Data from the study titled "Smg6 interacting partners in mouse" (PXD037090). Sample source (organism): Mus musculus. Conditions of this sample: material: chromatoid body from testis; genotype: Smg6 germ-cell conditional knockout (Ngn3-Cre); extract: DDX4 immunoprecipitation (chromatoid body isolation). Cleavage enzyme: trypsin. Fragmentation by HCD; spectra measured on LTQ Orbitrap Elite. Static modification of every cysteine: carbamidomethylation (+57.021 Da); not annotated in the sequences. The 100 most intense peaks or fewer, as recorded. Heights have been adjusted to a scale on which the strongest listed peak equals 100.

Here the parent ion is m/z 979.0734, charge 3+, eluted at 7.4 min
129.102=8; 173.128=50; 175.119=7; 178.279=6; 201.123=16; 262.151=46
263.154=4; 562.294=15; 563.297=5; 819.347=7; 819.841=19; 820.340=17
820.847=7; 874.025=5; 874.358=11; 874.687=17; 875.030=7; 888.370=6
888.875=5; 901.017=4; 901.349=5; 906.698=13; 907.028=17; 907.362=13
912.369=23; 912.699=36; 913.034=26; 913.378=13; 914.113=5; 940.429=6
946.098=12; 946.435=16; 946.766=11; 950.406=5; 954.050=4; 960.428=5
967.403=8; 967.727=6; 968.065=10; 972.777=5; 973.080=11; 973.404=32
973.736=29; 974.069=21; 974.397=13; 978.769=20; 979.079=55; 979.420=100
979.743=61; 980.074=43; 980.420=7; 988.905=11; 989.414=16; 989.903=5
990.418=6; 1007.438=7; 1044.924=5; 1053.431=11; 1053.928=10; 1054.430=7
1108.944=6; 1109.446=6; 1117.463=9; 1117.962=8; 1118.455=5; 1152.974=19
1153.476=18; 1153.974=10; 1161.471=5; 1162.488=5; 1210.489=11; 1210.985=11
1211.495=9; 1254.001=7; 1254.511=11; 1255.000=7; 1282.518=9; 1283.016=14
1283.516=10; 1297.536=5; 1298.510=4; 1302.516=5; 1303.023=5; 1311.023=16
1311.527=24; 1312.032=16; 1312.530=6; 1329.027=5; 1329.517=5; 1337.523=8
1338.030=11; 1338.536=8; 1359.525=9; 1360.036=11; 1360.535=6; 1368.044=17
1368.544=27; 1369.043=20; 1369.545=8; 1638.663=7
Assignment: SLNGGSDAQESNHPQHN[Ammonia-loss]GDSNEDGKDSR
Confidence: 50%
Alternatives: SLNGGSDAQESNHPQ[Ammonia-loss]HNGDSNEDGKDSR, 20%; something unlisted, 30%
Matched peaks (best match):
- 173.128: a2
- 175.119: y1
- 201.123: b2
- 262.151: y2
- 263.154: y2 isotope
- 562.294: y5
- 563.297: y5 isotope
- 819.841: y15++
- 820.340: y15++ isotope
- 820.847: y15++ 2nd isotope
- 874.358: y25+++
- 874.687: y25+++ isotope
- 888.370: y16++
- 888.875: y16++ isotope
- 912.369: y26+++
- 912.699: y26+++ isotope
- 913.034: y26+++ 2nd isotope
- 973.080: precursor-H2O+++
- 973.404: precursor-NH3+++
- 973.736: precursor-NH3+++ isotope
- 974.069: precursor-NH3+++ 2nd isotope
- 974.397: precursor-NH3+++ 3rd isotope
- 979.079: precursor+++
- 979.420: precursor+++ isotope
- 988.905: y18++
- 989.414: y9-H2O
- 990.418: y9-H2O isotope
- 1007.438: y9
- 1044.924: y19-NH3++
- 1053.431: y19++
- 1053.928: y19++ isotope
- 1054.430: y19++ 2nd isotope
- 1108.944: y20-NH3++
- 1109.446: y20-NH3++ isotope
- 1117.463: y20++
- 1117.962: y20++ isotope
- 1118.455: y20++ 2nd isotope
- 1152.974: y21++
- 1153.476: y21++ isotope
- 1153.974: y21++ 2nd isotope
- 1161.471: y11-H2O
- 1210.489: y22++
- 1210.985: y22++ isotope
- 1211.495: y22++ 2nd isotope
- 1254.001: y23++
- 1254.511: y23++ isotope
- 1282.518: y24++
- 1283.016: y24++ isotope
- 1283.516: y24++ 2nd isotope
- 1297.536: b13
- 1302.516: y25-NH3++
- 1303.023: y25-NH3++ isotope
- 1311.023: y25++
- 1311.527: y25++ isotope
- 1312.032: y25++ 2nd isotope
- 1312.530: y25++ 3rd isotope
- 1329.027: b26-NH3++
- 1329.517: b26-NH3++ isotope
- 1337.523: b26++
- 1338.030: b26++ isotope
- 1338.536: b26++ 2nd isotope
- 1359.525: y26-NH3++
- 1360.036: y26-NH3++ isotope
- 1360.535: y26-NH3++ 2nd isotope
- 1368.044: y26++
- 1368.544: y26++ isotope
- 1369.043: y26++ 2nd isotope
- 1369.545: y26++ 3rd isotope
- 1638.663: y15